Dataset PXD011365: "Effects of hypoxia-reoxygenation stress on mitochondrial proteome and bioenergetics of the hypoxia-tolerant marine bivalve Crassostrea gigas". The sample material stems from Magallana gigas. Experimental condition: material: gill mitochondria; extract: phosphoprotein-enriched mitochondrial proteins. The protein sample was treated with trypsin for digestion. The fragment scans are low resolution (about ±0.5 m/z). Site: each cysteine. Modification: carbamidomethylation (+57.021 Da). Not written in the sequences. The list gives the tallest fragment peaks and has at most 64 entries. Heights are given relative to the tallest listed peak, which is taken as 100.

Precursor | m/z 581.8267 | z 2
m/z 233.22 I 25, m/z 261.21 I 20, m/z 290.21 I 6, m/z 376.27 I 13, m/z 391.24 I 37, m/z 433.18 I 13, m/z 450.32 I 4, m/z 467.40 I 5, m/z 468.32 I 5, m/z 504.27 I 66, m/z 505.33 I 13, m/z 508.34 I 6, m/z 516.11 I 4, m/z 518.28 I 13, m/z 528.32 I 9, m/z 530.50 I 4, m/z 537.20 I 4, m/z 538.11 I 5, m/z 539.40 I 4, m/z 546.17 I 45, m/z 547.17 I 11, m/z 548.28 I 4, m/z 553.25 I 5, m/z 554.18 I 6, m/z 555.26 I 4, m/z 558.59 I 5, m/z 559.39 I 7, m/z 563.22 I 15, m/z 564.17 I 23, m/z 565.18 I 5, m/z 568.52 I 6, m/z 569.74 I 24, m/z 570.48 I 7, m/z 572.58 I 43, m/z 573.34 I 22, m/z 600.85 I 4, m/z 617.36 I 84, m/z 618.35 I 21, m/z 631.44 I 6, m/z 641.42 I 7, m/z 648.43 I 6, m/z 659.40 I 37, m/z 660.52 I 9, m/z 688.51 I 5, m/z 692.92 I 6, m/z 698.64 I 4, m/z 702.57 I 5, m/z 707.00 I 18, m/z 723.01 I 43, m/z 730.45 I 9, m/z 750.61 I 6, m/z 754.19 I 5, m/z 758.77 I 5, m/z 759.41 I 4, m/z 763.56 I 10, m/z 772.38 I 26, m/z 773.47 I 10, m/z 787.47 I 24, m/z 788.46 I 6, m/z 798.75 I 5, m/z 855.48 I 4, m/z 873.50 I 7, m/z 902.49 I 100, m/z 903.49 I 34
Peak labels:
290.21,y2+
391.24,y3+
504.27,y4+
617.36,y5+
730.45,y6+
787.47,y7+
902.49,y8+
508.34,y9++
261.21,b2+
376.27,b3+
433.18,b4+
546.17,b5+
659.40,b6+
772.38,b7+
873.50,b8+
528.32,b5-H2O+
641.42,b6-H2O+
855.48,b8-H2O+
233.22,a2+
518.28,a5+
572.58,p-H2O++
505.33,y4+ 13C
547.17,b5+ 13C
618.35,y5+ 13C
660.52,b6+ 13C
773.47,b7+ 13C
788.46,y7+ 13C
903.49,y8+ 13C
Top hit: FLDGLLLTDR
Est. probability: 99%
Molecular formula: C53H87N13O16; Precursor mass error: -0.5 ppm; Matched intensity: 70%; Backbone bonds with an ion: 8 of 9; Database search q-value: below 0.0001; Order not fixed by the main ion series: D9-R10